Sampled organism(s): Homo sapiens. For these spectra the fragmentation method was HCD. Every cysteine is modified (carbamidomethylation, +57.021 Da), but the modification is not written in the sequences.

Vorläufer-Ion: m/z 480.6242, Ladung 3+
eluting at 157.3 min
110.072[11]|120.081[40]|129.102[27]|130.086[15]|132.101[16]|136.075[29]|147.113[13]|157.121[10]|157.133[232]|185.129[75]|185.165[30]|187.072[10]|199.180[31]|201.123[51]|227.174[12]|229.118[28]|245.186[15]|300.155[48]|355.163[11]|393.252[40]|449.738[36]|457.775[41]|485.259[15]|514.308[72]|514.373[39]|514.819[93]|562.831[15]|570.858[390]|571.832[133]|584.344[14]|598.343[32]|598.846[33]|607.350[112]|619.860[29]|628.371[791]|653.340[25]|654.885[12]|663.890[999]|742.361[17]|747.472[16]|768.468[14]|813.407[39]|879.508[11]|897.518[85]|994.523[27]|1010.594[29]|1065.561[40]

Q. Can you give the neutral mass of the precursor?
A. M = (m/z − 1.00728) × 3 = 1438.851 Da.

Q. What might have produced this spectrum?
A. {"LADLIERDRLLL": "almost certain, 99%"}

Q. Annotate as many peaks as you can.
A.
- 663.890: y11^2
- 628.371: y10^2
- 570.858: y9^2
- 157.133: a2
- 897.518: y7-NH3
- 185.129: b2
- 201.123: internal-DL-CO
- 300.155: b3
- 457.775: y7^2
- 1065.561: b9-NH3
- 393.252: y6^2
- 514.373: y4
- 598.846: b10^2+i
- 598.343: b10^2
- 1010.594: y8-NH3
- 619.860: y10-NH3^2
- 229.118: internal-DL
- 132.101: y1
- 245.186: y2
- 768.468: y6-NH3
- 654.885: b11^2
- 227.174: y2-H2O
- 187.072: internal-AD

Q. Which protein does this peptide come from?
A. Aldehyde dehydrogenase 1A1 (ALDH1A1, P00352), residues 92 to 103.

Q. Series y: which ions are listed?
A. y1, y2, y4, y6, y7, y9, y10 and y11.

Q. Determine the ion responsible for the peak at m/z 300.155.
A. At m/z 300.155: b3, corresponding to the first 3 residues (LAD), charge 1+.